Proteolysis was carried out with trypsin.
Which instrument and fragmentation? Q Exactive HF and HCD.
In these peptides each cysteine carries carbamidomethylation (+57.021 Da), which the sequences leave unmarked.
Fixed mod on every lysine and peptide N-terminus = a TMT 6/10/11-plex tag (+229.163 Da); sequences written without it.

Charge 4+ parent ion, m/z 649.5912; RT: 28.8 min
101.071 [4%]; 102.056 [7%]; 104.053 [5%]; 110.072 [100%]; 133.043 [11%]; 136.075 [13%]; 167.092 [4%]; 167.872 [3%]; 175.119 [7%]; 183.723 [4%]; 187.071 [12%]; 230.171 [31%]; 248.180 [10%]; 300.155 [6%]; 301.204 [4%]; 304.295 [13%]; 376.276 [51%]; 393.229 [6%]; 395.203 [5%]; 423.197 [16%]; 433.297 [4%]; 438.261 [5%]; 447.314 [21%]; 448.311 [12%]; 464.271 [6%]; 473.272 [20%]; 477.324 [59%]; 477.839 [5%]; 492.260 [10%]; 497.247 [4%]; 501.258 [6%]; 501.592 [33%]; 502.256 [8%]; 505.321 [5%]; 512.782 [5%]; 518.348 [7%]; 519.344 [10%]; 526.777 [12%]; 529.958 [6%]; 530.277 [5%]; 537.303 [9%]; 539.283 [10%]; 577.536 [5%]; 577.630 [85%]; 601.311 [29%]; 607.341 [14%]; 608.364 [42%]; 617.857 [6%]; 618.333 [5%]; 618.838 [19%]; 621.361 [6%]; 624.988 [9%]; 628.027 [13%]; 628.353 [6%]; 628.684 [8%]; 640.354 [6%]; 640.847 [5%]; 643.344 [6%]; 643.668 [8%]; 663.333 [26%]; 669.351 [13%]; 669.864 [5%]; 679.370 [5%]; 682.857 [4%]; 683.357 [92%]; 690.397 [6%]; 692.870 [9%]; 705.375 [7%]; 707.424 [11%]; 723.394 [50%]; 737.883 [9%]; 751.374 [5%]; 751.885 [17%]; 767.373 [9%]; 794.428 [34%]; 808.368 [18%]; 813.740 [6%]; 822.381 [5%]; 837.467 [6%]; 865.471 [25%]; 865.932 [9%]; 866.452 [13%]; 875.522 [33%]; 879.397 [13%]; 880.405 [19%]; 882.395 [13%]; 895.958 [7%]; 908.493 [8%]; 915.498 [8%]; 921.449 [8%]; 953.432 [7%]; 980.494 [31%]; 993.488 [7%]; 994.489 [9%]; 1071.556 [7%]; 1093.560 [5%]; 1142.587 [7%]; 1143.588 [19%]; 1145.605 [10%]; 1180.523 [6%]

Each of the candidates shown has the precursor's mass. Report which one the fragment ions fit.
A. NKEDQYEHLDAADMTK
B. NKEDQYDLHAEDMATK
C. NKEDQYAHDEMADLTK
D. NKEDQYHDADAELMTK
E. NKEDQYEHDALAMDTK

Option A, NKEDQYEHLDAADMTK.

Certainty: 99%
Marked peaks:
imm(Q) 101.071
imm(E) 102.056
imm(M) 104.053
imm(H) 110.072
imm(Y) 136.075
DA internal 187.071
cleaved tag 230.171
LDA internal 300.155
y1 376.276
b4-H2O²⁺ 464.271
b4²⁺ 473.272
y2 477.324
b8³⁺ 501.592
b5²⁺ 537.303
b9³⁺ 539.283
b10³⁺ 577.630
b11³⁺ 601.311
y3 608.364
b6²⁺ 618.838
b12³⁺ 624.988
b13³⁺ 663.333
b7²⁺ 683.357
y4-H2O 705.375
y4 723.394
y15³⁺ 751.374
b8²⁺ 751.885
y5 794.428
y6 865.471
b10²⁺ 865.932
y7 980.494
b13²⁺ 994.489
y8 1093.560